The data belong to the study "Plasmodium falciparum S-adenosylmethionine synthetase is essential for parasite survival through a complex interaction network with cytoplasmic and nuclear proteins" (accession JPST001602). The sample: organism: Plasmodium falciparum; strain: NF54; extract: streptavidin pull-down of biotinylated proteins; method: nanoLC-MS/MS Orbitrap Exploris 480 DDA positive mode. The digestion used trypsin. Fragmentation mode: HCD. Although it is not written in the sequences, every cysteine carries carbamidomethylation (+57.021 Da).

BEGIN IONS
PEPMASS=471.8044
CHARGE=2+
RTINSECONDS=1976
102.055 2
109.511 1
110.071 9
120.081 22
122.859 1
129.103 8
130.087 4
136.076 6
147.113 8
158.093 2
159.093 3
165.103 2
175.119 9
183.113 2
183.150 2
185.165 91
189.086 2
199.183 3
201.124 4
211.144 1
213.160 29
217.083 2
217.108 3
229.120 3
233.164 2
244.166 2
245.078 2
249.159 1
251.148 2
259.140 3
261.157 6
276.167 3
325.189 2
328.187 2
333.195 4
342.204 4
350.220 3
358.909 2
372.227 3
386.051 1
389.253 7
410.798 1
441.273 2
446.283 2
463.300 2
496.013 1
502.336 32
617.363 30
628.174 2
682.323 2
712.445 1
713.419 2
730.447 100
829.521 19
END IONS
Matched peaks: y1 +R = 175.119; y2 +T = 276.167; y3 +I = 389.253; y4 +I = 502.336; y5 +D = 617.363; y6 +L = 730.447; y7 +V = 829.521; b2 +IV = 213.160; b4 +LD = 441.273; y1-NH3 = 158.093; y2-NH3 = 259.140; y3-NH3 = 372.227; y6-H2O = 712.445; y6-NH3 = 713.419; a2 = 185.165; int(LD-CO) = 201.124; int(LD) = 229.120; int(VLD) = 328.187; int(LDI) = 342.204
Putative IDs:
1) IVLDIITR | almost certain, 99%
Modified residues: none
Elemental formula: C43H79N11O12
Theoretical neutral mass: 941.5910 Da
Error: +3.5 ppm
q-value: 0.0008
Measured neutral mass: 941.594 Da
Order not fixed by the main ion series: none